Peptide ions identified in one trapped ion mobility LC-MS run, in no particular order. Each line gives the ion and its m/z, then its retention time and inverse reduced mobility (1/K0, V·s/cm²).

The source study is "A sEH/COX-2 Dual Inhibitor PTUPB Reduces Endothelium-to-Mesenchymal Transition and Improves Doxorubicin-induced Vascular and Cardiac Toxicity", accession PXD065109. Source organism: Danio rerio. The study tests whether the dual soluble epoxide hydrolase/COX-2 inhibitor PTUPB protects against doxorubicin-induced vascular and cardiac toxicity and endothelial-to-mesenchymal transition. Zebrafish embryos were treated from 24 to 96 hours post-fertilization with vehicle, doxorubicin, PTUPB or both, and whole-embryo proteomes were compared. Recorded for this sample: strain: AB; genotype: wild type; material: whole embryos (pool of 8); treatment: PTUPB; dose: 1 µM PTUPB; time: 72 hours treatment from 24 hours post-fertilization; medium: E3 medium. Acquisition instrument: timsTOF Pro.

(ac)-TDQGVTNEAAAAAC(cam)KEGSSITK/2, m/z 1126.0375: 43.9 min, 1/K0 1.195
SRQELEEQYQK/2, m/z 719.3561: 20.6 min, 1/K0 0.973
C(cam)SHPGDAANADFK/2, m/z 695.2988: 21.0 min, 1/K0 0.943
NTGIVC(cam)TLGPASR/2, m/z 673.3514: 53.0 min, 1/K0 0.910
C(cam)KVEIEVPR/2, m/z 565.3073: 64.5 min, 1/K0 0.856
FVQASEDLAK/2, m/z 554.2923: 27.1 min, 1/K0 0.870
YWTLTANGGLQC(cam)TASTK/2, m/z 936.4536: 58.6 min, 1/K0 1.098
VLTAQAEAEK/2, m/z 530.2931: 21.6 min, 1/K0 0.845
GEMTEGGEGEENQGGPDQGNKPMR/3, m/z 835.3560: 54.0 min, 1/K0 0.871
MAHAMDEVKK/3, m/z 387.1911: 19.0 min, 1/K0 0.685
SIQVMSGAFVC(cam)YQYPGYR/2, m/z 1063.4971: 64.6 min, 1/K0 1.152
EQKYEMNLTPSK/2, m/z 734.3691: 27.9 min, 1/K0 0.974
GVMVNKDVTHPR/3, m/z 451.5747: 21.9 min, 1/K0 0.740
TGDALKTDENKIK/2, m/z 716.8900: 21.4 min, 1/K0 0.966
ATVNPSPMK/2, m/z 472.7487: 22.4 min, 1/K0 0.767
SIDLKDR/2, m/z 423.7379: 21.3 min, 1/K0 0.761
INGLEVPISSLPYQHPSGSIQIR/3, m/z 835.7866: 67.8 min, 1/K0 0.920
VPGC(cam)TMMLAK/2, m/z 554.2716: 56.1 min, 1/K0 0.834
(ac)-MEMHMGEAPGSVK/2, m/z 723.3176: 56.0 min, 1/K0 0.992
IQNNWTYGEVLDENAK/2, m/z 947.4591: 56.7 min, 1/K0 1.093
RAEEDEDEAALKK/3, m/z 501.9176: 18.8 min, 1/K0 0.775
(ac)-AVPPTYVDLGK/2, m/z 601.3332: 45.4 min, 1/K0 0.899
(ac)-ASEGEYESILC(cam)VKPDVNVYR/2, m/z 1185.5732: 62.8 min, 1/K0 1.245
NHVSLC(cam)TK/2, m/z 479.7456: 18.9 min, 1/K0 0.791
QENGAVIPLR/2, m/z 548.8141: 32.4 min, 1/K0 0.823
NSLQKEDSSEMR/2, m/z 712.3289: 19.2 min, 1/K0 0.941
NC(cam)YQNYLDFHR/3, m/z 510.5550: 64.6 min, 1/K0 0.762